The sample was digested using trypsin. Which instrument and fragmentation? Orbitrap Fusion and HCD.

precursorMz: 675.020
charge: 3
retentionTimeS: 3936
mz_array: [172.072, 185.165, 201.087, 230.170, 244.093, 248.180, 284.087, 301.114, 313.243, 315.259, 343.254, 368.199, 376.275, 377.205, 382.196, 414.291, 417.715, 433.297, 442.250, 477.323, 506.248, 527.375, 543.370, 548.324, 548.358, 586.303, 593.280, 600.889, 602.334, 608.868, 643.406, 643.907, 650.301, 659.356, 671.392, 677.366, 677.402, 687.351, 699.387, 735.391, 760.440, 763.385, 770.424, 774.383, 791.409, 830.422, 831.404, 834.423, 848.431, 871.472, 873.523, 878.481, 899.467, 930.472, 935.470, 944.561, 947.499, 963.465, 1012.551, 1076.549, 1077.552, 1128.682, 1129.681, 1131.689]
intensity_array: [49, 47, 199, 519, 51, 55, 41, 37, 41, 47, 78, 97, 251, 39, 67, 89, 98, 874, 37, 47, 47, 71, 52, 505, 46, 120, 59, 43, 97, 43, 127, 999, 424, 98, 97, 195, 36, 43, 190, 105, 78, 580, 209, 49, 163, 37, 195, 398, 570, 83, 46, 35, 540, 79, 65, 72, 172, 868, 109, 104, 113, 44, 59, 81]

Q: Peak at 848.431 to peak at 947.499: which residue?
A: The peaks are 99.068 apart, matching valine (V) with residue mass 99.068.

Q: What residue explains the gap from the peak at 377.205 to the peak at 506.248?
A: That is a gap of 129.043, so it matches glutamate (E) (residue mass 129.043).

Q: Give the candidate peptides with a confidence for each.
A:
#1 [TMT6plex]-M[Oxidation]ESGIAEIVGNEDGK[TMT6plex] [very high, 99%]

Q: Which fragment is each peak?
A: y1+ +K[TMT6plex] 376.28 | y2+ +G 433.30 | y3+ +D 548.32 | y4+ +E 677.37 | y5+ +N 791.41 | y6+ +G 848.43 | y7+ +V 947.50 | b1+ +[TMT6plex]-M[Oxidation] 377.21 | b2+ +E 506.25 | b3+ +S 593.28 | b4+ +G 650.30 | b5+ +I 763.39 | b6+ +A 834.42 | b7+ +E 963.47 | b8+ +I 1076.55 | y4-H2O+ 659.36 | y5-NH3+ 774.38 | y6-H2O+ 830.42 | y6-NH3+ 831.40 | y7-NH3+ 930.47 | b2-CH4SO+ 442.25 | b4-CH4SO+ 586.30 | b5-CH4SO+ 699.39 | b6-CH4SO+ 770.42 | b7-CH4SO+ 899.47 | b8-CH4SO+ 1012.55 | a5+ 735.39 | a7+ 935.47 | internal-GN 172.07 | internal-AE 201.09 | internal-NE 244.09 | internal-GNE 301.11 | cleaved tag 230.17 | b8+ isotope 1077.55

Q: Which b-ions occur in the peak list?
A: b1, b2, b3, b4, b5, b6, b7 and b8.

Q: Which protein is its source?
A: EG:22E5.5 protein (EG:22E5.5, Q7K7B5), residues 451 to 465 (shared; other genes: 1).

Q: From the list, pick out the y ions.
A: y1, y2, y3, y4, y5, y6 and y7.

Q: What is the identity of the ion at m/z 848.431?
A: It is y6+ at m/z 848.431: the last 6 residues (GNEDGK), charge 1+.